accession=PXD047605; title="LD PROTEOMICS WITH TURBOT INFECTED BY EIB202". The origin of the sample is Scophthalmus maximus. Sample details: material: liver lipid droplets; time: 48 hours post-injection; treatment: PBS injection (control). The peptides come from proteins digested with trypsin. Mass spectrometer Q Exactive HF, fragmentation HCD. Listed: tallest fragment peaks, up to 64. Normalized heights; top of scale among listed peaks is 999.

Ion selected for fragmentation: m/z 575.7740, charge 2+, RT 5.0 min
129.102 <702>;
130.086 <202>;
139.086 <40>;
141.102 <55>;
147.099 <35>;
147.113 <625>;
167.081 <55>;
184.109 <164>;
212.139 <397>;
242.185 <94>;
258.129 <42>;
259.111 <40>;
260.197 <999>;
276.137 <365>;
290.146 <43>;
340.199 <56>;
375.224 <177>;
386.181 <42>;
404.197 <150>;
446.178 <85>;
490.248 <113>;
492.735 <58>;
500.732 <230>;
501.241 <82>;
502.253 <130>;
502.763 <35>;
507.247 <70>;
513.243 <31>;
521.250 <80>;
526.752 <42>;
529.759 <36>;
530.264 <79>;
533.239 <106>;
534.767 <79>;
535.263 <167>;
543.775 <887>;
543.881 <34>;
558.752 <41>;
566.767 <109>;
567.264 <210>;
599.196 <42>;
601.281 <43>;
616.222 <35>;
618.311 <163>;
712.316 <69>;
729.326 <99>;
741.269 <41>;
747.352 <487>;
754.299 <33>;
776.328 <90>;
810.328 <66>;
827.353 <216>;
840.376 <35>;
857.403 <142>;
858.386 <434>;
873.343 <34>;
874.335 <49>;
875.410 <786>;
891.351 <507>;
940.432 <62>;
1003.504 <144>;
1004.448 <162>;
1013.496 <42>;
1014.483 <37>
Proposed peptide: M[Oxidation]KQEQDDLK - 0.99
Mods: oxidation on M1 | Precursor mass error: -0.1 ppm | Share of listed intensity explained: 80% | Bond coverage: 8 of 8 | Residues the ladder does not order: none
Ions assigned: y2 (260.197); precursor-CH4SO++ (543.775); y7 (875.410); y1-H2O (129.102); y1 (147.113); b7 (891.351); y6 (747.352); y7-NH3 (858.386); b2-CH4SO (212.139); b2 (276.137); b7-CH4SO (827.353); precursor-NH3++ (567.264); y1-NH3 (130.086); y3 (375.224); y5 (618.311); b3 (404.197); y8 (1003.504); y7-H2O (857.403); y8++ (502.253); y4 (490.248); precursor-H2O++ (566.767); b4 (533.239); y2-H2O (242.185); b6 (776.328); b7++ (446.178); b8-CH4SO (940.432); b3-CH4SO (340.199); y5-NH3 (601.281); b2-H2O (258.129); b3-H2O (386.181); b2-NH3 (259.111); b7-H2O (873.343)